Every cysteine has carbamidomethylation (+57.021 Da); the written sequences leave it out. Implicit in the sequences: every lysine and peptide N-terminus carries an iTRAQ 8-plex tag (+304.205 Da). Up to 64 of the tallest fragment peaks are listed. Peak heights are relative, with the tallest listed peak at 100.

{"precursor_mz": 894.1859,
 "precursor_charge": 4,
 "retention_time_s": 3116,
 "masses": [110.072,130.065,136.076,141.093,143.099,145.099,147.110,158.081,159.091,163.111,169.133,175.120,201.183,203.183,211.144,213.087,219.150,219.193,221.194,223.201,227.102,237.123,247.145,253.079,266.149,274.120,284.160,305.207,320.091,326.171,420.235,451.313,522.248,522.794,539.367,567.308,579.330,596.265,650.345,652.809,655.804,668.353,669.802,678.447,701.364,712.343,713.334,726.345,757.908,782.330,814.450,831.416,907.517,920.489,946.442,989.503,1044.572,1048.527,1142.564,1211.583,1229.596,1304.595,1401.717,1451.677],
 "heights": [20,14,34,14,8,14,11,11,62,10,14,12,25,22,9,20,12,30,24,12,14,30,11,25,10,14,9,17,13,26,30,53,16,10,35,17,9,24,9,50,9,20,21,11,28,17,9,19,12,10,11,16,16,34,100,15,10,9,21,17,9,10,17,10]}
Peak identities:
y1 451.313
y3 678.447
y5 907.517
y6 1044.572
y6^2+ 522.794
y7^2+ 579.330
y9 1401.717
y9^2+ 701.364
y10^2+ 757.908
y11^2+ 814.450
y13^2+ 920.489
b1 420.235
b2 567.308
b3 668.353
b4 831.416
b5 946.442
b7 1142.564
b8 1229.596
b3-H2O 650.345
b8-H2O 1211.583
int(DP) 213.087
int(PVS-H2O) 266.149
int(SW) 274.120
int(PVS) 284.160
int(GDM(ox)) 320.091
int(PDL) 326.171
imm(H) 110.072
imm(Y) 136.076
imm(W) 159.091
Leading candidate: DFTYDPVSWGDM(ox)PDLIN(deam)ELHNDNIK
Conf.: 80%
Competing matches: DFTYDPVSW(ox)GDMPDLIN(deam)ELHNDNIK, 15%
Source protein: Alpha glucosidase (glu, Q9NFY8) | Taxon: Penaeus vannamei | Neutral mass: 3572.714 Da

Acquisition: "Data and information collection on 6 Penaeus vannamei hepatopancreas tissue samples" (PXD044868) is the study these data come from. The material is from Penaeus vannamei. Sample conditions: material: hepatopancreas; treatment: white spot syndrome virus infection; time: 12 h post infection. Protein cleavage by trypsin. Data were collected on Q Exactive HF.